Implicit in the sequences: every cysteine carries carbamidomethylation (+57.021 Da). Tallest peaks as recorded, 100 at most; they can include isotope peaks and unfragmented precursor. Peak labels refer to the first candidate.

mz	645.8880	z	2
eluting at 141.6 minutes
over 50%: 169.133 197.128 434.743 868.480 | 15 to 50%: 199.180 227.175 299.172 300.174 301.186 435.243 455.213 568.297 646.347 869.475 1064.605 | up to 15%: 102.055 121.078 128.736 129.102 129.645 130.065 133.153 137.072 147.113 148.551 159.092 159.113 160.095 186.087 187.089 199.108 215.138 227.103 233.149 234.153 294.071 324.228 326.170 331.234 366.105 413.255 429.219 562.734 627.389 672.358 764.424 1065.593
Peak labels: imm E 102.06 | y1-H2O 129.10 | y1 147.11 | int. PV-CO 169.13 | int. PV 197.13 | a2 199.18 | b2 227.18 | y3 301.19 | b3 324.23 | int. PVE 326.17 | y8^2+ 434.74 | y8^2+ iso1 435.24 | int. PVEE 455.21 | int. PVEEL 568.30 | y6 672.36 | y8 868.48 | y10 1064.61
Best hit: ILPVPVEELPGK, 0.99
Chemical formula: C61H103N13O17
Calculated monoisotopic mass: 1289.7595 Da
Precursor mass error: +1.5 ppm
Share of listed intensity explained: 65%
Protein's organism: Physcomitrium patens
Order taken from the database: P5-V6, E7-L9, P10-G11

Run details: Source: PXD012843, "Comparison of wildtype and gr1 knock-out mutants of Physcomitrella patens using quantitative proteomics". The sample analysed here came from Physcomitrium patens. Sample details: material: protonema; treatment: high light; time: 1 h; mixed genotypes: wild type background (plastid roGFP2 sensor line) and gr1 knockout. Cleavage enzyme: trypsin. Recorded with HCD fragmentation (instrument: Q Exactive).